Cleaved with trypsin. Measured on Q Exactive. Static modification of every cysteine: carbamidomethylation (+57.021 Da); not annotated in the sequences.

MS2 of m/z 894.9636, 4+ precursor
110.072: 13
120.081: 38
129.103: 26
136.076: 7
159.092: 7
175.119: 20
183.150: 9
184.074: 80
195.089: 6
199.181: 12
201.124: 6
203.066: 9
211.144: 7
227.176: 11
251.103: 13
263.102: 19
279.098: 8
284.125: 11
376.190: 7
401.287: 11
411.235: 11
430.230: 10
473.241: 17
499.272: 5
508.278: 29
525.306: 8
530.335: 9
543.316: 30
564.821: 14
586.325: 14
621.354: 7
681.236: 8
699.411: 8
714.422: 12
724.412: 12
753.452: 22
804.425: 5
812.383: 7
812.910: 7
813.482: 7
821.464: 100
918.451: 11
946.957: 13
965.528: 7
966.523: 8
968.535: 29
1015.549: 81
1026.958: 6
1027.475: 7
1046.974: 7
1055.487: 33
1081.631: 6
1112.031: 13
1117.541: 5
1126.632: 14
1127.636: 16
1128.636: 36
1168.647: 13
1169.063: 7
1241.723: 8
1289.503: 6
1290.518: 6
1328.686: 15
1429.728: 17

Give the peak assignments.
m/z 175.12: y_1
m/z 401.29: y_3
m/z 530.34: y_4
m/z 724.41: y_6
m/z 821.46: y_7
m/z 411.24: y_7²⁺
m/z 968.54: y_8
m/z 1081.63: y_9
m/z 1168.65: y_10
m/z 1328.69: y_11
m/z 1429.73: y_12
m/z 918.45: y_16²⁺
m/z 946.96: y_17²⁺
m/z 1055.49: y_19²⁺
m/z 1112.03: y_20²⁺
m/z 203.07: b_2
m/z 430.23: b_4
m/z 543.32: b_5
m/z 753.45: b_7
m/z 1015.55: b_9
m/z 508.28: b_9²⁺
m/z 1128.64: b_10
m/z 564.82: b_10²⁺
m/z 1241.72: b_11
m/z 621.35: b_11²⁺
m/z 1046.97: y_19-NH3²⁺
m/z 284.13: b_3-H2O
m/z 525.31: b_5-H2O
m/z 499.27: b_9-H2O²⁺
m/z 183.15: internal LP-CO
m/z 195.09: internal GH
m/z 199.18: internal LL-CO
m/z 201.12: internal SL
m/z 211.14: internal LP
m/z 227.18: internal LL
m/z 263.10: internal FD
m/z 376.19: internal IFD
m/z 473.24: internal PIFD
m/z 586.33: internal PIFDL
m/z 699.41: internal PIFDLL
m/z 110.07: imm H
m/z 120.08: imm F

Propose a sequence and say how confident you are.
{"DSVKLPIFDLLLLGCGPDGHTCSLFPGHELLR": "99%"}

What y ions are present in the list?
y1, y3, y4, y6, y7, y8, y9, y10, y11, y12, y16, y17, y19 and y20.

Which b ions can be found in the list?
b2, b4, b5, b7, b9, b10 and b11.

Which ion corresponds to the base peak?
m/z 821.464 represents y_7, namely the last 7 residues (PGHELLR), charge 1+.

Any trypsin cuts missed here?
1, after K4.